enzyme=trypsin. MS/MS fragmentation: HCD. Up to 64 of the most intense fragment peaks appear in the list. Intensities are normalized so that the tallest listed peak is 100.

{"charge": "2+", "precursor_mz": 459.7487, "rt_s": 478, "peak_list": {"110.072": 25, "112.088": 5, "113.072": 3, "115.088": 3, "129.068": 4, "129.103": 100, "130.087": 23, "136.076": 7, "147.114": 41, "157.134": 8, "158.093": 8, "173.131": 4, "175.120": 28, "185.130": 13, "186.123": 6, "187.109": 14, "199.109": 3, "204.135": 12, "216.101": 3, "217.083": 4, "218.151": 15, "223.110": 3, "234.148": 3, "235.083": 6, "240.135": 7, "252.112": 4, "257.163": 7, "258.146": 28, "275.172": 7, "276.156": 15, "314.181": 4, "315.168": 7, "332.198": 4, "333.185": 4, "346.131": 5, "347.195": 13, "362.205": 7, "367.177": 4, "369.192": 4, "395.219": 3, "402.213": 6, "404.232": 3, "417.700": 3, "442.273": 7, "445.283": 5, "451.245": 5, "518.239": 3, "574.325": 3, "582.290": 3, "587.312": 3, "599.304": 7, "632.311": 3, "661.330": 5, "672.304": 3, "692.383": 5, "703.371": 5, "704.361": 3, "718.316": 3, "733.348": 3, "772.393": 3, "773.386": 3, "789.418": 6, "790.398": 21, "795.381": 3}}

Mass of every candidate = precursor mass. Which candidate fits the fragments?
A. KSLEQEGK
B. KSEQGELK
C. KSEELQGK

It is C, KSEELQGK.

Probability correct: 0.99
Peak assignments: [(129.10, "y1-H2O"), (130.09, "y1-NH3"), (147.11, "y1"), (187.11, "y2-NH3"), (199.11, "b2-NH3"), (204.14, "y2"), (315.17, "y3-NH3"), (332.20, "y3"), (346.13, "internal SEE"), (445.28, "y4"), (451.25, "prec-NH3++"), (574.33, "y5"), (587.31, "b5"), (703.37, "y6"), (772.39, "b7"), (773.39, "y7-NH3"), (790.40, "y7")]